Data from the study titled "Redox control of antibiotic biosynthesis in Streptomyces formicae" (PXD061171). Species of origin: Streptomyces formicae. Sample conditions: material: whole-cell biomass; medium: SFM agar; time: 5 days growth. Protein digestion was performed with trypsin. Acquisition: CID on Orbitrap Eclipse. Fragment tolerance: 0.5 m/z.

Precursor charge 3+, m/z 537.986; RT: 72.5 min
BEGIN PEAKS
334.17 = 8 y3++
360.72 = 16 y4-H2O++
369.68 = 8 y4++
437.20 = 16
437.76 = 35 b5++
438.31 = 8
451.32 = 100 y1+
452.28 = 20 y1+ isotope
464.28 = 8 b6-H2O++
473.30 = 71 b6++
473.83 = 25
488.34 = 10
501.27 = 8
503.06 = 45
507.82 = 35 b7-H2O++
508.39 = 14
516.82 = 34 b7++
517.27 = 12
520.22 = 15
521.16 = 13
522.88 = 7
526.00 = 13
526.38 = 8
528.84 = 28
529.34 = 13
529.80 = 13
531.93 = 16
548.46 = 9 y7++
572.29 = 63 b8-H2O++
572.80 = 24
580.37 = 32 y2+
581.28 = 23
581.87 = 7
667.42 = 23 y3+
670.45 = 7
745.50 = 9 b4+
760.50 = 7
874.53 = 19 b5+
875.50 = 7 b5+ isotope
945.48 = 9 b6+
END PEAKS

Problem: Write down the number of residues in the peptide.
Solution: It contains 9 residues.

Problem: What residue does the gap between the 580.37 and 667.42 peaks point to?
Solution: A gap of 87.05 fits serine (S), residue mass 87.03.

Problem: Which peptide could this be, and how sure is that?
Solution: (tmtpro)-VLDIEASEK(tmtpro)
Match probability: 99%

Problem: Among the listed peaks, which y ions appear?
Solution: y1, y2, y3, y4 and y7.

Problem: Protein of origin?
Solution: Acetyl-coenzyme A carboxyl transferase alpha chain (KY5_5712, A0A291QG11), residues 351 to 359 (shared; other genes: 1).

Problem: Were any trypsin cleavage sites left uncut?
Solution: Zero missed sites.

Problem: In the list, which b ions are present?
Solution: b4, b5, b6 and b7.